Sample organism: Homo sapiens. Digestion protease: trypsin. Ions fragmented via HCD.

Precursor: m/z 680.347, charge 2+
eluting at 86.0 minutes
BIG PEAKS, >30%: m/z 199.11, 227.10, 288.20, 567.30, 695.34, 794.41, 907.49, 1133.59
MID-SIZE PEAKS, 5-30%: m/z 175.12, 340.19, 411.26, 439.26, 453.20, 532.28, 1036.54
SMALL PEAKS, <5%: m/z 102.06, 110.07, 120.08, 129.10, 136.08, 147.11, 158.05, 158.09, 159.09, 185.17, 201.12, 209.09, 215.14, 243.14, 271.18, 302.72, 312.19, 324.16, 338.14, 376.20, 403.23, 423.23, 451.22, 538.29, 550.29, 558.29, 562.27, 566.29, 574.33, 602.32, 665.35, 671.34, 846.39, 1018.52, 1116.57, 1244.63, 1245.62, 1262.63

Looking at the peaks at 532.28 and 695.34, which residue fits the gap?
Gap of 163.06 observed, consistent with residue mass 163.06 for tyrosine (Y).

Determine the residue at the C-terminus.
Arginine (R)

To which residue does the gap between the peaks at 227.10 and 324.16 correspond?
A difference of 97.06 is observed; it matches proline (P), residue mass 97.05.

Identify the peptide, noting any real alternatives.
PEPELVYEDLR [99%]

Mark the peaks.
1133.59 → y9
227.10 → b2
199.11 → a2
288.20 → y2
695.34 → y5
907.49 → y7
567.30 → y9^2
794.41 → y6
340.19 → internal PEL
1036.54 → y8
439.26 → internal PELV
532.28 → y4
175.12 → y1
453.20 → b4
1262.63 → y10
403.23 → y3
136.08 → Imm-Y
566.29 → b5
102.06 → Imm-E
558.29 → y9-18^2
1018.52 → y8-18
1244.63 → y10-18
243.14 → internal EL
1116.57 → y9-17
271.18 → y2-17
538.29 → a5
671.34 → prec-18^2
209.09 → b2-18
665.35 → b6
215.14 → internal EL-28
324.16 → b3
602.32 → internal PELVY
158.09 → y1-17

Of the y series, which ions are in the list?
y1, y2, y3, y4, y5, y6, y7, y8, y9 and y10.

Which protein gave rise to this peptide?
Polymeric immunoglobulin receptor (PIGR, P01833), residues 240 to 250.

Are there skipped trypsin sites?
There are none.

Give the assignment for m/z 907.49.
Assignment for m/z 907.49: y7, i.e. the last 7 residues (LVYEDLR), charge 1+.